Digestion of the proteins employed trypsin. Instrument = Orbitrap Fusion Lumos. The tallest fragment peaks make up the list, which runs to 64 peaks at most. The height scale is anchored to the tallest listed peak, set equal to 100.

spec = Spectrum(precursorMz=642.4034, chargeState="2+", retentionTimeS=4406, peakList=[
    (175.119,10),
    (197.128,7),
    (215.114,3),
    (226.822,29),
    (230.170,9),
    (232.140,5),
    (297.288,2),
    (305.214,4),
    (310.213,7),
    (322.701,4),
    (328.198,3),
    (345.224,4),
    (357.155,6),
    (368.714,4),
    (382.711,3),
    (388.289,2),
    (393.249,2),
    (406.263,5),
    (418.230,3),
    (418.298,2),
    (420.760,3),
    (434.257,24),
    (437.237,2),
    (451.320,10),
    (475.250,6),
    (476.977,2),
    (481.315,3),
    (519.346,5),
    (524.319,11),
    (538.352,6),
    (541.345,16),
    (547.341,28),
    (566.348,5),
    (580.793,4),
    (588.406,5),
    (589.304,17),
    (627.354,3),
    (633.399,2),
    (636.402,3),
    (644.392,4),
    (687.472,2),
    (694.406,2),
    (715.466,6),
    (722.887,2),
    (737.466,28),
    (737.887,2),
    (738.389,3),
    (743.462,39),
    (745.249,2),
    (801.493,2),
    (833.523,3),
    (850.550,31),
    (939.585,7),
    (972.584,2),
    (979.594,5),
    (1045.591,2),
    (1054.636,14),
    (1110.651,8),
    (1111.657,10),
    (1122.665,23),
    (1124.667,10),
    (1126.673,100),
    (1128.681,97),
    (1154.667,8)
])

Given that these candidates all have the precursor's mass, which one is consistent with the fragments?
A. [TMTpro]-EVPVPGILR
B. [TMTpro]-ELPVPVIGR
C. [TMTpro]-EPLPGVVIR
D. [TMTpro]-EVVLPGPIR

B = [TMTpro]-ELPVPVIGR. Matched b and y ions stand at 3 for A, 11 for B, 4 for C and 3 for D.

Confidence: 99%
Annotated peaks: y1 at 175.119, y2-NH3 at 215.114, y2 at 232.140, intact tag at 305.214, LPV internal at 310.213, y3-NH3 at 328.198, y3 at 345.224, PVPV internal at 393.249, a1 at 406.263, b1 at 434.257, a2 at 519.346, y5-NH3 at 524.319, y5 at 541.345, b2 at 547.341, p-H2O^2 at 633.399, b3 at 644.392, a4 at 715.466, y7 at 737.466, b4 at 743.462, y8-NH3 at 833.523, y8 at 850.550, b6 at 939.585
Probably mixed in: [TMTpro]-VIAVDDQFVNAK[TMTpro]/3 at m/z 643.04, with y1 at 451.320, b3 at 588.406, y3 at 636.402, b4 at 687.472, b7 at 1045.591